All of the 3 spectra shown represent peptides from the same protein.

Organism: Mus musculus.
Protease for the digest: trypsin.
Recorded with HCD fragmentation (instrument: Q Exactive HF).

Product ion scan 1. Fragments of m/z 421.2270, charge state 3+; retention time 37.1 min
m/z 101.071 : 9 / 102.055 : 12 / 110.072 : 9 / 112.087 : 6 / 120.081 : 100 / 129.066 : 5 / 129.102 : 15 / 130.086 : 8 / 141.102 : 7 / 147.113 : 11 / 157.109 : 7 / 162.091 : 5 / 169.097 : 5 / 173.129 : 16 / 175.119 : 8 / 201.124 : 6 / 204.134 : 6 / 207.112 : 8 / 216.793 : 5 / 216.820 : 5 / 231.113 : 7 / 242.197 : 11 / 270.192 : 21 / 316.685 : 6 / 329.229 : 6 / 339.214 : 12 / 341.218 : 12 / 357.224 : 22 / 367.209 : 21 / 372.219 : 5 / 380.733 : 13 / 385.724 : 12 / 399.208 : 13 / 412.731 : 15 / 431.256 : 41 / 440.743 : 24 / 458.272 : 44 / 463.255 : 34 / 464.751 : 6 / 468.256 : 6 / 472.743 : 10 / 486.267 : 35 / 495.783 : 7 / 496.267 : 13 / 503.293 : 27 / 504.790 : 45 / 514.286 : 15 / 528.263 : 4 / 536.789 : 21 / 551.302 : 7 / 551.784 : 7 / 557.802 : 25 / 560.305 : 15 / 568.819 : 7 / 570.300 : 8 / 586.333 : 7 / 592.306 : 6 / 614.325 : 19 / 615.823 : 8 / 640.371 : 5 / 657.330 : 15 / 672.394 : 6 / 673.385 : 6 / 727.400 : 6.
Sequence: FSVQRADPVSR (prob. 99%)
Fragment matches: imm(F) (120.081), y4 (458.272), y10^2 (557.802), y9^2 (514.286), imm(Q) (101.071), a2 (207.112), y1 (175.119), y1-H2O (157.109), y8^2 (464.751), imm(R-NH3) (112.087)

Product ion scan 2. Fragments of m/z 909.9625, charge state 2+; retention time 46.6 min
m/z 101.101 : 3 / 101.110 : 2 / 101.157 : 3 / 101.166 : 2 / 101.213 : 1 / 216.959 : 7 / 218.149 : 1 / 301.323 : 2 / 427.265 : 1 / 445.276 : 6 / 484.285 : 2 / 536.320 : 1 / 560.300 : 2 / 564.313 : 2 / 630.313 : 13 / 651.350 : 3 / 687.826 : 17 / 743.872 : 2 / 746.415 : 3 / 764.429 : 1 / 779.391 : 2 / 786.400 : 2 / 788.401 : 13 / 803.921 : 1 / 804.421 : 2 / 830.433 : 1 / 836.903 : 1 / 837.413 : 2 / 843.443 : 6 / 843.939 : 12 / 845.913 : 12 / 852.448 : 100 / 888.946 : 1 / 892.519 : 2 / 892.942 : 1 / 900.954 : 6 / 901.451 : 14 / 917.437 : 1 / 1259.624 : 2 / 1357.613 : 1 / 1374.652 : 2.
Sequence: DPTRIYRMPEDQVAK (prob. 99%)
Fragment matches: y14^2 (852.448), b11^2 (687.826), parent-NH3^2 (901.451), b10^2 (630.313), y14-NH3^2 (843.939), y4 (445.276), y14-H2O^2 (843.443), parent-H2O^2 (900.954), b10 (1259.624), y5 (560.300), b11 (1374.652), y13^2 M+1 (804.421), y7 (786.400), b14^2 (836.903), y13^2 (803.921), y2 (218.149), y4-H2O (427.265), b11-NH3 (1357.613), y8 (917.437)

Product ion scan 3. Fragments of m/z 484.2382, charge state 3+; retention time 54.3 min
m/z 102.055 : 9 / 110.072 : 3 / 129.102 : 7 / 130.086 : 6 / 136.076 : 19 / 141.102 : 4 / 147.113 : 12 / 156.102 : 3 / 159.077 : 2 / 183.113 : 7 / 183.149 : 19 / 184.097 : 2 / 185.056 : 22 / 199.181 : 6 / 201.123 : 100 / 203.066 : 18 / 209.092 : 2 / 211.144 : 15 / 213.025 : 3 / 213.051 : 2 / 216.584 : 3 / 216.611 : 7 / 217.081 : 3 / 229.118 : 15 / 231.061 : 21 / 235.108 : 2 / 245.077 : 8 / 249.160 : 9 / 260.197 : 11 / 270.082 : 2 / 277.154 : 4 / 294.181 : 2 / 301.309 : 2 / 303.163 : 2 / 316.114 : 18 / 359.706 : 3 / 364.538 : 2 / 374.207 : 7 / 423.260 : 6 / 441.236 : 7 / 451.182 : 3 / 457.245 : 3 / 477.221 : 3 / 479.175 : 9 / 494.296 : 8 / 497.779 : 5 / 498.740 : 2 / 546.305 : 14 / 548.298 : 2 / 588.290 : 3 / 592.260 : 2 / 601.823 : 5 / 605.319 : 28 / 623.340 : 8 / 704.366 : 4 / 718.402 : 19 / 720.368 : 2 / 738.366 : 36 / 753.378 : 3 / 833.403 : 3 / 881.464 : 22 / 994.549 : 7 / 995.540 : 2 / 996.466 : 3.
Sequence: DDEPLYIGNRMK (prob. 99%)
Fragment matches: y5 (605.319), y7 (881.464), b2 (231.061), imm(Y) (136.076), y6 (718.402), a2 (203.066), y9^2 (546.305), y1 (147.113), imm(E) (102.055), y1-H2O (129.102), PLY internal (374.207), y7^2 (441.236), y8 (994.549), y1-NH3 (130.086), y8^2 (497.779), y10-H2O^2 (601.823), y5-NH3 (588.290), y6^2 (359.706), b2-H2O (213.051), y4 (548.298), y5^2 (303.163), y9^3 (364.538)

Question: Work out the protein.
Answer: Neurofascin (Nfasc, Q810U3).

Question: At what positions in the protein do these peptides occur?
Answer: DPTRIYRMPEDQVAK (520-534), DDEPLYIGNRMK (560-571), FSVQRADPVSR (885-895).

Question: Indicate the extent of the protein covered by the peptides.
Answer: The protein has 1240 residues and they cover 38 of them (3%).